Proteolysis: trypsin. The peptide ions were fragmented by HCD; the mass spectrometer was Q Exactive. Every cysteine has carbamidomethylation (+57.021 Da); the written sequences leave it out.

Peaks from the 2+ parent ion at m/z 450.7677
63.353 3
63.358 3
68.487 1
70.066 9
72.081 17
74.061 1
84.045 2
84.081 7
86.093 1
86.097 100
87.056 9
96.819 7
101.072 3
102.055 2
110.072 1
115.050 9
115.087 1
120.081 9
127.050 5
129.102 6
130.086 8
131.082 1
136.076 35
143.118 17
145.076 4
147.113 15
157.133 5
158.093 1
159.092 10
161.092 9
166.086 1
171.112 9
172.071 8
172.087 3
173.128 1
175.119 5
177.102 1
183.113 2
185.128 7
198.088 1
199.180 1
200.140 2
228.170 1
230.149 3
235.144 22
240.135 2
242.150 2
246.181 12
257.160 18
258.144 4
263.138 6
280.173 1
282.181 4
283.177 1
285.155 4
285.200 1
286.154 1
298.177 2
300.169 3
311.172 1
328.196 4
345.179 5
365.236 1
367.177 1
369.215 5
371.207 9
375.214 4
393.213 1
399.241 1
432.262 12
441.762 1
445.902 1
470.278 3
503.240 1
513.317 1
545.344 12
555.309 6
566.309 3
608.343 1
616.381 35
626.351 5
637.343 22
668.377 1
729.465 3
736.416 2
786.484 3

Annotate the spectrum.
m/z 86.097: imm L/I
m/z 616.381: y5
m/z 637.343: b7-18
m/z 257.160: a4
m/z 72.081: imm V
m/z 143.118: int(GL-28)
m/z 147.113: y1
m/z 432.262: y3
m/z 246.181: y2
m/z 545.344: y4
m/z 159.092: imm W
m/z 115.050: b2
m/z 87.056: a2
m/z 371.207: int(ALW)
m/z 171.112: int(GL)
m/z 130.086: y1-17
m/z 172.071: b3
m/z 185.128: int(LA)
m/z 84.081: imm K-17
m/z 129.102: y1-18
m/z 157.133: int(LA-28)
m/z 285.155: b4
m/z 300.169: int(LW)
m/z 470.278: int(ALWV)
m/z 786.484: y7
m/z 729.465: y6
m/z 242.150: int(GLA)
m/z 736.416: b8-18
m/z 441.762: precursor-18^2
m/z 228.170: y2-18
m/z 286.154: int(WV)
m/z 399.241: int(LWV)
m/z 365.236: y6^2

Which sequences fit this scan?
1. GGGLALWVK, 0.99

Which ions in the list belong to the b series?
b2, b3 and b4.

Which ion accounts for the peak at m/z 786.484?
m/z 786.484 is assigned as y7, that is, the last 7 residues (GLALWVK), charge 1+.